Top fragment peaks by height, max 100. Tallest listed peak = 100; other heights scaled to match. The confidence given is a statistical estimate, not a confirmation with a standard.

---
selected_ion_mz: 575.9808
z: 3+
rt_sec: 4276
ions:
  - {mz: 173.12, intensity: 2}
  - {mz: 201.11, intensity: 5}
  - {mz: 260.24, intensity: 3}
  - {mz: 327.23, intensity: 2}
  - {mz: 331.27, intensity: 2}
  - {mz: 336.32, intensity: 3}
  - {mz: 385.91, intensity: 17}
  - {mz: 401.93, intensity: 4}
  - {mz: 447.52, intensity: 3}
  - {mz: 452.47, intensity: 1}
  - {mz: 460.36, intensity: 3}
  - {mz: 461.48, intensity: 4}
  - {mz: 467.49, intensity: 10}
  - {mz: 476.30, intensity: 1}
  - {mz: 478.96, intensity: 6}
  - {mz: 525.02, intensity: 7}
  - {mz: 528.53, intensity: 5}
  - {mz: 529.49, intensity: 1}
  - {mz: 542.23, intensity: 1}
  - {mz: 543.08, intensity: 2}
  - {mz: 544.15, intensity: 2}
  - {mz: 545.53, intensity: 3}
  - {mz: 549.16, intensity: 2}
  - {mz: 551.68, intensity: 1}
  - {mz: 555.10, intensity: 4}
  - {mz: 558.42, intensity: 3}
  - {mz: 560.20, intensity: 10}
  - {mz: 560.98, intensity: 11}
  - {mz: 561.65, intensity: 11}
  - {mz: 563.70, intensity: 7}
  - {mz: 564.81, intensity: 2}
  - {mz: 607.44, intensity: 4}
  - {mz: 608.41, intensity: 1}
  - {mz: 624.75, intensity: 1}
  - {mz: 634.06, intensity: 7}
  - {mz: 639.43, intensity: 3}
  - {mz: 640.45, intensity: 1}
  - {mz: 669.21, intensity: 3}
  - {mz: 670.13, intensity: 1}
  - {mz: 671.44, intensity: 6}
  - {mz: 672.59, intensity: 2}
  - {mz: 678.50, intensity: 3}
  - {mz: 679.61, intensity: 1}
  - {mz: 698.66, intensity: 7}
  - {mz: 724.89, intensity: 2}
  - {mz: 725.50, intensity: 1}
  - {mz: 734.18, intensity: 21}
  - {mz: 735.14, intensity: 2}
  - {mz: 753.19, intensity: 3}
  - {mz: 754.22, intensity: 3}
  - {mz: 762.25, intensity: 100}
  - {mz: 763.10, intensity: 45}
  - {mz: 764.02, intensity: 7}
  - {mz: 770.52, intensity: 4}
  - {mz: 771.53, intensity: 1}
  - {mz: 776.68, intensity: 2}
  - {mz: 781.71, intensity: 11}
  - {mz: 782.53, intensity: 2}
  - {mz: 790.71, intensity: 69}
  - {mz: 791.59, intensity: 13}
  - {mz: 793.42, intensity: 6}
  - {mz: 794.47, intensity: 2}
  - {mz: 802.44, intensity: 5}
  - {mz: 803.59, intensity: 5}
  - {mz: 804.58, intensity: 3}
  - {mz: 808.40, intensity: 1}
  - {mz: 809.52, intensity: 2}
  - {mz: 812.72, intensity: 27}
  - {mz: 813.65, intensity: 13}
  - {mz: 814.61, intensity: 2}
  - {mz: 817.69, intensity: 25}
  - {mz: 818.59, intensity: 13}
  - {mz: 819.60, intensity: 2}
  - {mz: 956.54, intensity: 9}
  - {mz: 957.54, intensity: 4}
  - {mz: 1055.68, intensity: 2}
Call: RGTAATIVYDAFEAIK
How sure: confident
Mods: none | Molecular formula: C78H124N20O24 | Theoretical neutral mass: 1724.9097 Da | Mass error: +6.3 ppm | Intensity explained: 38% | Cleavages seen: 10 of 15 | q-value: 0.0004 | Neutral mass: 1724.921 Da | Order not shown by the fragments: R1-T6
Ion assignments: y2 260.24 | y3 331.27 | b7++ 336.32 | b8++ 385.91 | y4 460.36 | b9++ 467.49 | y8++ 478.96 | b10++ 525.02 | y9++ 528.53 | b6 558.42 | b11++ 560.20 | y5 607.44 | y5 iso1 608.41 | b12++ 634.06 | b7 671.44 | b7 iso1 672.59 | y6 678.50 | y6 iso1 679.61 | b14++ 734.18 | b8 770.52 | b8 iso1 771.53 | b15-H2O++ 781.71 | b15++ 790.71 | y7 793.42 | y7 iso1 794.47 | y8 956.54 | y8 iso1 957.54

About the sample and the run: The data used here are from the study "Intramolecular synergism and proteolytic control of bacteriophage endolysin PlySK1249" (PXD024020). Organisms in this study: Streptococcus agalactiae FSL S3-026 and Streptococcus dysgalactiae subsp. equisimilis SK1249. Cleaved with trypsin. Fragment m/z values are accurate only to about 0.5.